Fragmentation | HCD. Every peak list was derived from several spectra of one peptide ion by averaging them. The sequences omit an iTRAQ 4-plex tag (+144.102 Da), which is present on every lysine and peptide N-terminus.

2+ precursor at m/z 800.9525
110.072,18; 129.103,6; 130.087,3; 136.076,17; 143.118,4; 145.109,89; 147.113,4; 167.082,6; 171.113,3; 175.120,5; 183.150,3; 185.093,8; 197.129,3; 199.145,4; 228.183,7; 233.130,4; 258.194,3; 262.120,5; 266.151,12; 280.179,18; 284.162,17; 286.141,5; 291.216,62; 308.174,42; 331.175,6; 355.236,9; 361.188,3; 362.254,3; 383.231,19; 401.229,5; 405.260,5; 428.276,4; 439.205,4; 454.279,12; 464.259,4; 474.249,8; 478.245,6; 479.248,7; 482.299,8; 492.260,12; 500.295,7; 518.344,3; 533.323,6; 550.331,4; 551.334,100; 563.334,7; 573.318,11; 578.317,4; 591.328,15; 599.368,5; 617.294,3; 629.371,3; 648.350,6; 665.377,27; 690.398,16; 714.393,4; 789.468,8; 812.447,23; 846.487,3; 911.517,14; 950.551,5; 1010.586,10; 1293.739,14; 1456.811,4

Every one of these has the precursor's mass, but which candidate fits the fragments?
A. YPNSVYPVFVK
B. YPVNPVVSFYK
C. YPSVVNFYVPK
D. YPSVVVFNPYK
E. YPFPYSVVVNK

D fits best.

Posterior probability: 99%
Fragment ions: 291.22 y1 +K, 454.28 y2 +Y, 551.33 y3 +P, 665.38 y4 +N, 812.45 y5 +F, 911.52 y6 +V, 1010.59 y7 +V, 1293.74 y10 +PSV, 308.17 b1 +Y, 492.26 b3 +PS, 591.33 b4 +V, 690.40 b5 +V, 789.47 b6 +V, 533.32 y3-H2O, 648.35 y4-NH3, 474.25 b3-H2O, 573.32 b4-H2O, 280.18 a1, 563.33 a4, 167.08 internal-PS-H2O, 185.09 internal-PS, 199.15 internal-VV, 262.12 internal-FN, 266.15 internal-PSV-H2O, 284.16 internal-PSV, 361.19 internal-VFN, 383.23 internal-PSVV, 482.30 internal-PSVVV, 629.37 internal-PSVVVF, 136.08 imm. Y, 145.11 cleaved tag